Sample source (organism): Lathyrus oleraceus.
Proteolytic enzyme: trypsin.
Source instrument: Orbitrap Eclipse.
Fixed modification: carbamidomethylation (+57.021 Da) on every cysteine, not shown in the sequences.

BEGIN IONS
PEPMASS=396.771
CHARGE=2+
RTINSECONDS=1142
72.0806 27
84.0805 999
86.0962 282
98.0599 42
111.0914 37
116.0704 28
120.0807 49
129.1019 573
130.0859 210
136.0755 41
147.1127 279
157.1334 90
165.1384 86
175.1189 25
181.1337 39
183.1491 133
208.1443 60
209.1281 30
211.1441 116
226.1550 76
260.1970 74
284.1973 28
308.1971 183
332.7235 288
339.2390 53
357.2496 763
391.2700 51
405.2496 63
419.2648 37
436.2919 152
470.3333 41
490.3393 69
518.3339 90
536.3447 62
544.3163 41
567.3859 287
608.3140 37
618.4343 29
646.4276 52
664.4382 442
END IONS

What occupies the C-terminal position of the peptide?
K = lysine.

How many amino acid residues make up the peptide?
It has 7 residues.

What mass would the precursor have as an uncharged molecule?
Take the m/z, subtract 1.00728, multiply what remains by 2, and you get 791.527 Da.

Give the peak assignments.
147.1127 y(1); 260.1970 y(2); 357.2496 y(3); 470.3333 y(4); 567.3859 y(5); 284.1973 y(5)^2; 664.4382 y(6); 332.7235 y(6)^2; 226.1550 b(2); 436.2919 b(4); 646.4276 b(6); 129.1019 y(1)-H2O; 130.0859 y(1)-NH3; 339.2390 y(3)-H2O; 208.1443 b(2)-H2O; 209.1281 b(2)-NH3; 419.2648 b(4)-NH3; 618.4343 a(6); 183.1491 int. PI-CO; 211.1441 int. PI; 308.1971 int. PPI; 405.2496 int. PPIP; 518.3339 int. PPIPL; 84.0805 Imm-K-NH3; 86.0962 Imm-L/I

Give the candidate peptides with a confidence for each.
KPPIPLK
ID confidence: confident
Runners-up: none